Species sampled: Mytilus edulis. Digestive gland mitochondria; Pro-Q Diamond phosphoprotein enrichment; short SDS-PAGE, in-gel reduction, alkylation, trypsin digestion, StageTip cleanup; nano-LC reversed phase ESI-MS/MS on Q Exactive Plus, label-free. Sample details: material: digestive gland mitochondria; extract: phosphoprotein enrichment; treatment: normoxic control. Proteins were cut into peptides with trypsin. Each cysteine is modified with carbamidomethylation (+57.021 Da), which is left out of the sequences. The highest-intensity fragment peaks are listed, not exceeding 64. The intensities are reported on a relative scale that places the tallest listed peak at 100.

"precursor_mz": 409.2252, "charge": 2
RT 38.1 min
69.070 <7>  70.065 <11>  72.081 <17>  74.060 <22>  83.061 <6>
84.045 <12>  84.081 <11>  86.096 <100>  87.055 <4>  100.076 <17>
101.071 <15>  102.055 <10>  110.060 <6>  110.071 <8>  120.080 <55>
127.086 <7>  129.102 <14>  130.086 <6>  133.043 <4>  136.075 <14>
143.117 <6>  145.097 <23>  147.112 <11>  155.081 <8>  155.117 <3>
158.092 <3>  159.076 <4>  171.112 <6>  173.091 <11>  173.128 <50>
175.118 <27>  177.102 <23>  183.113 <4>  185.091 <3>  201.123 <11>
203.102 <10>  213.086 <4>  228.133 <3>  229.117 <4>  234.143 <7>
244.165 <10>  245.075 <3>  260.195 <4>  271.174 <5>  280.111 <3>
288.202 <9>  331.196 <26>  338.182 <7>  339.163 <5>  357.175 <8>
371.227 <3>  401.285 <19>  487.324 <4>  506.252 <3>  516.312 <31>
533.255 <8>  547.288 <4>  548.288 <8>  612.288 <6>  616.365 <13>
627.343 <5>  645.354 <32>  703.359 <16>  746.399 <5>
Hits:
1) ATEDIIR, 0.99
Mods: none
Protein match: PRCP (MEDL_65794, A0A8S3VDQ9)
Position in protein: 294-300
Order taken from the database: none
Annotation: 86.10 immonium L/I; 645.35 y5; 516.31 y4; 175.12 y1; 145.10 a2; 74.06 immonium T; 401.29 y3; 84.05 immonium E-H2O; 173.09 b2; 102.06 immonium E; 288.20 y2; 155.08 b2-H2O; 746.40 y6; 271.17 y2-NH3; 627.34 y5-H2O; 158.09 y1-NH3